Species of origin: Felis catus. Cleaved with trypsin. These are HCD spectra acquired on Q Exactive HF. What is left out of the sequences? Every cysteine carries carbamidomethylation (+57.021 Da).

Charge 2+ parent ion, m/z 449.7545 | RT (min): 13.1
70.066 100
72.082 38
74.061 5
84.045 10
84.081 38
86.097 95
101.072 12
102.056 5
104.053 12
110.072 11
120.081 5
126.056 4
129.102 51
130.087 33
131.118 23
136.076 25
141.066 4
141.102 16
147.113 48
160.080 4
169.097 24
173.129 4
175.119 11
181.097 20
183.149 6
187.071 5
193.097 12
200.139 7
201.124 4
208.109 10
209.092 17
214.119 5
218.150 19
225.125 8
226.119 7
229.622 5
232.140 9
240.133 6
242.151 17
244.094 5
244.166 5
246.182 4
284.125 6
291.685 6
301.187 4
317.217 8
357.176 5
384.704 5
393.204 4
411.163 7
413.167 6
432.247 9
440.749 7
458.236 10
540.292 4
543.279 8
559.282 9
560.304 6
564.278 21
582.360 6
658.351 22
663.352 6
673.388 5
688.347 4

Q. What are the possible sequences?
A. QPLQDVAK
Conf.: high, 99%

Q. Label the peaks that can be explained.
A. 147.113: y1 +K, 218.150: y2 +A, 317.217: y3 +V, 432.247: y4 +D, 560.304: y5 +Q, 673.388: y6 +L, 226.119: b2 +QP, 129.102: y1-H2O, 130.087: y1-NH3, 200.139: y2-H2O, 201.124: y2-NH3, 543.279: y5-NH3, 208.109: b2-H2O, 209.092: b2-NH3, 564.278: b5-H2O, 663.352: b6-H2O, 101.072: a1, 440.749: p-H2O²⁺, 242.151: int. LQ, 244.094: int. QD, 357.176: int. LQD, 70.066: P immonium, 72.082: V immonium, 84.045: Q-NH3 immonium, 84.081: K-NH3 immonium, 86.097: L/I immonium